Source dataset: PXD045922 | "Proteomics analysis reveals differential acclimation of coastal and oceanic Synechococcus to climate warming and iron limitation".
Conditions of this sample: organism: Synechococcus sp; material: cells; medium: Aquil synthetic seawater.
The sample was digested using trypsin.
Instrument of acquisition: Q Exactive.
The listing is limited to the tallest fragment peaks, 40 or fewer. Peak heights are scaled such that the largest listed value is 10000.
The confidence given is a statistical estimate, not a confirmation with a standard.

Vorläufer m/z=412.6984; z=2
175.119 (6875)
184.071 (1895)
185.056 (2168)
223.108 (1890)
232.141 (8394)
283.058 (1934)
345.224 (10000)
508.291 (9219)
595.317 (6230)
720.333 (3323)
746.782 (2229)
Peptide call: NDSYLGR (99%)
PTMs: none
Calculated monoisotopic mass: 823.3824 Da
Intensity explained: 75%
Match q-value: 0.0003
Ion assignments:
  175.119 y1
  232.141 y2
  345.224 y3
  508.291 y4
  595.317 y5